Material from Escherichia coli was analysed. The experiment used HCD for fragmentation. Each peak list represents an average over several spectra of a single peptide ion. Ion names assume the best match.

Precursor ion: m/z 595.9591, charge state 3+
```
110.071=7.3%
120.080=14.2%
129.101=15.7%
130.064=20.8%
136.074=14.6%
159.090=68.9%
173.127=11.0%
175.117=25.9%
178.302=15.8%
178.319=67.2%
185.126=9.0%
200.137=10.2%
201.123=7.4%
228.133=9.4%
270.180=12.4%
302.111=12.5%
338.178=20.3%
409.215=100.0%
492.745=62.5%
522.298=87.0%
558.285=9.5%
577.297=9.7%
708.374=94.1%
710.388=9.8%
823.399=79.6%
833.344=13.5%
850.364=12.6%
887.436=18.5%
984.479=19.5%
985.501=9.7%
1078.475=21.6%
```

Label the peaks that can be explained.
409.22 = y3 | 708.37 = y5 | 522.30 = y4 | 823.40 = y6 | 159.09 = imm(W) | 175.12 = y1 | 1078.48 = b10 | 338.18 = y2 | 129.10 = a2 | 136.07 = imm(Y) | 833.34 = b8-17 | 850.36 = b8 | 302.11 = internal DW | 270.18 = b3 | 200.14 = internal NL-28 | 228.13 = internal NL | 185.13 = internal LA

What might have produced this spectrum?
VGLYDGMNLDWLAYR
Estimated confidence: high